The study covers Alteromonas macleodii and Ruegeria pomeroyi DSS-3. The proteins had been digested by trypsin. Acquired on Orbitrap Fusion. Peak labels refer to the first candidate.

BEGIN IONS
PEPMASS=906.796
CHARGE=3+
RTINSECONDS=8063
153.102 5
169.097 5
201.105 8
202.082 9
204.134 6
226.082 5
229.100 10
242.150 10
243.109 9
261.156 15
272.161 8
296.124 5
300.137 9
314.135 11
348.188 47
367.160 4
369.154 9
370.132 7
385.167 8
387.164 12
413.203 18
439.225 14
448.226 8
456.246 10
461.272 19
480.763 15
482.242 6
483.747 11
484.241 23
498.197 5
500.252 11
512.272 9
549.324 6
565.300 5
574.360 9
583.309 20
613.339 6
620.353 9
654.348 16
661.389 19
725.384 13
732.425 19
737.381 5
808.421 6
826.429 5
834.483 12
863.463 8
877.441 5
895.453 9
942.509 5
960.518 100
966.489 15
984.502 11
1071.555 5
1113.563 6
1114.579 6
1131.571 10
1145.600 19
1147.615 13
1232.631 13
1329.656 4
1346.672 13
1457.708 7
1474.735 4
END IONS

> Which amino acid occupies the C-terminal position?
K = lysine.

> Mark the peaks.
y2 +GK	204.134
y3 +G	261.156
y4 +S	348.188
y5 +I	461.272
y6 +L	574.360
y7 +S	661.389
y8 +A	732.425
y9 +M	863.463
y10 +P	960.518
y10²⁺	480.763
y12 +GQ	1145.600
y13 +S	1232.631
y14 +N	1346.672
y15 +Q	1474.735
b2 +AP	169.097
b5 +SEV	484.241
b6 +V	583.309
b7 +A	654.348
b8 +A	725.384
b9 +T	826.429
b11 +SA	984.502
b12 +F	1131.571
y10-H2O	942.509
y11-NH3	1071.555
y14-NH3	1329.656
y15-NH3	1457.708
b4-H2O	367.160
b6-H2O	565.300
b9-H2O	808.421
b10-H2O	895.453
b11-H2O	966.489
b12-H2O	1113.563
a5	456.246
int(PM-CO)	201.105
int(NS)	202.082
int(PM)	229.100
int(LQ)	242.150
int(QN)	243.109
int(PSE-H2O)	296.124
int(PMA)	300.137
int(PSE)	314.135
int(QNSG)	387.164
int(PSEV)	413.203
int(PMASL)	500.252
int(PSEVV)	512.272
int(PMASLI)	613.339

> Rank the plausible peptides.
APSEVVAATSAFLQNSGQPMASLISGGK
ID confidence: 0.99
Also possible: none found
Probably mixed in: TGLLMAVSQDSGQTALNQATLAFLNR/3 at m/z 907.47, with b3 272.161, y5 620.353, y7 834.483, y10 1147.615